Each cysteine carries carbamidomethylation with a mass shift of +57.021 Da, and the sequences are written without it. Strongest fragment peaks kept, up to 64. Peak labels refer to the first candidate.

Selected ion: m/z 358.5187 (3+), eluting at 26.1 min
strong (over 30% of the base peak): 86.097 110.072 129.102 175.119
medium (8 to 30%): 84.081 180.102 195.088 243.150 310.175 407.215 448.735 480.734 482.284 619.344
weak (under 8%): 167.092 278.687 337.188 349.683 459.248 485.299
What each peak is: 86.097 -> imm L/I | 110.072 -> imm H | 167.092 -> int(GH-CO) | 175.119 -> y1 | 195.088 -> int(GH) | 310.175 -> y5^2 | 337.188 -> p-CH4SO^3 | 407.215 -> y7^2 | 448.735 -> y8-CH4SO^2 | 480.734 -> y8^2 | 482.284 -> y4 | 619.344 -> y5
Plausible peptides:
1. LM(+15.99)GHHGLHR, 99%
Chemical formula: C45H72N18O11S | Monoisotopic mass: 1072.5349 Da | Intensity explained: 71% | Backbone bonds with an ion: 5 of 8 | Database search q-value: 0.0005 | Observed mass: 1072.534 Da

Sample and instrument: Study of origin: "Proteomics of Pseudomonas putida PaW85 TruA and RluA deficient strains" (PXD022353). Derived from Pseudomonas putida KT2440. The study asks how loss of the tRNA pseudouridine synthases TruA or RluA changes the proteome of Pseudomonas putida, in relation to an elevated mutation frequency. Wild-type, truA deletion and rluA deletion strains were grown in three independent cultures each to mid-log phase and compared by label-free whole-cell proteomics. Recorded for this sample: strain: PaW85 (KT2440 isogenic); material: whole cells; genotype: wild type; medium: M9 glucose + casamino acids; time: mid-log phase. The protein sample was treated with trypsin for digestion. Analysis was carried out on LTQ Orbitrap XL.